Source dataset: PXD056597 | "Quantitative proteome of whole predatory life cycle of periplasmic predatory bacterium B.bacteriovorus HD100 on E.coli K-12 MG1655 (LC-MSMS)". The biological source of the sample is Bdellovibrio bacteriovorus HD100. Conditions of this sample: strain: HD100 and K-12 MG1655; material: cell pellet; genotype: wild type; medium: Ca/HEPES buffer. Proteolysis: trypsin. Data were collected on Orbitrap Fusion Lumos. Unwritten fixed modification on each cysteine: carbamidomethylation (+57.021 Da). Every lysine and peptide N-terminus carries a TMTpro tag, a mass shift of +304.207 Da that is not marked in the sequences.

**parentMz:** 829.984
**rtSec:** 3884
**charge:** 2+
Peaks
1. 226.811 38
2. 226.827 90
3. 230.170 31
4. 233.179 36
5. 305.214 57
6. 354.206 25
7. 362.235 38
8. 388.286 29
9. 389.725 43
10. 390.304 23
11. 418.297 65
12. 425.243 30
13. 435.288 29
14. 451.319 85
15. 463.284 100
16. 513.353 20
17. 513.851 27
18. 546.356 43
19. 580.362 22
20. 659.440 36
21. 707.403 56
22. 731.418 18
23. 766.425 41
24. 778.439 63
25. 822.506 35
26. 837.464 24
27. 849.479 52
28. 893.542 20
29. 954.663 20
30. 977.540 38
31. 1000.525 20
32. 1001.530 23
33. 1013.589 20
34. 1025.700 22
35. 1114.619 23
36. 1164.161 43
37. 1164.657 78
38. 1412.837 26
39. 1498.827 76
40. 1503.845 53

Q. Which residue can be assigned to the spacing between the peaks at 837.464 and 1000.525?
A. A difference of 163.061 is observed; it matches tyrosine (Y), residue mass 163.063.

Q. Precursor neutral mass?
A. The calculation (m/z − 1.00728) × 2 returns 1657.953 Da.

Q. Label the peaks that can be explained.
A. y1 451.32 | y2 580.36 | y4 766.43 | y5 837.46 | y6 1000.53 | b1 418.30 | b2 546.36 | b3 659.44 | b4 822.51 | b5 893.54 | a1 390.30 | cleaved tag 305.21 | y6 iso1 1001.53

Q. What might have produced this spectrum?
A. LQLYAGEEK (prob. 99%)
Probable second peptide in the scan: GTPFAAQVAAEDAAKK (3+, m/z 829.82): b2 463.28 | b4 707.40 | b5 778.44 | b6 849.48 | y3 954.66 | b7 977.54 | y4 1025.70